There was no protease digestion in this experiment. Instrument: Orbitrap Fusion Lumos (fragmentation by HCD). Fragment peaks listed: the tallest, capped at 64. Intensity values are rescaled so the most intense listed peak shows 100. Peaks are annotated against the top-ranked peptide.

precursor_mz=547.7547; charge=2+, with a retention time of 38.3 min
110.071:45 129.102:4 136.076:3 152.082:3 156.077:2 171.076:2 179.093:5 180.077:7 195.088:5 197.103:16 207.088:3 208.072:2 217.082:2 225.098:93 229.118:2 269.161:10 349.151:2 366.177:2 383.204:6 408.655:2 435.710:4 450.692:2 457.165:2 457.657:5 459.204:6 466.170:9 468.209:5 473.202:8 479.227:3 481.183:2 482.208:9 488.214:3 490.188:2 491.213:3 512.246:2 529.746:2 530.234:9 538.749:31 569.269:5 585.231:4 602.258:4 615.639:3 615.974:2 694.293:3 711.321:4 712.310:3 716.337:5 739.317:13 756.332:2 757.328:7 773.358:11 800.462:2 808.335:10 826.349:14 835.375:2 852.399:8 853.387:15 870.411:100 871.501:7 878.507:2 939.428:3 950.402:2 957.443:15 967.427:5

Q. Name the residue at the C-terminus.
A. It is leucine or isoleucine (L/I).

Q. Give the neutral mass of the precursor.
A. Subtract 1.00728 from the m/z and multiply the result by 2: 1093.495 Da.

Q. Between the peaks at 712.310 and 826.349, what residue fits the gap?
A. Gap of 114.039 observed, consistent with residue mass 114.043 for asparagine (N).

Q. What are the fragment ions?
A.
269.161 y2
383.204 y3
512.246 y4
569.269 y5
716.337 y6
773.358 y7
870.411 y8
435.710 y8²⁺
957.443 y9
479.227 y9²⁺
225.098 b2
712.310 b7
826.349 b8
482.208 b9²⁺
366.177 y3-NH3
756.332 y7-NH3
852.399 y8-H2O
853.387 y8-NH3
939.428 y9-H2O
207.088 b2-H2O
694.293 b7-H2O
808.335 b8-H2O
473.202 b9-H2O²⁺
197.103 a2
538.749 parent-H2O²⁺
488.214 int PGFGE
602.258 int PGFGEN
110.071 imm(H)

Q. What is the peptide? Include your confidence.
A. {"HSPGFGENHL": 0.99}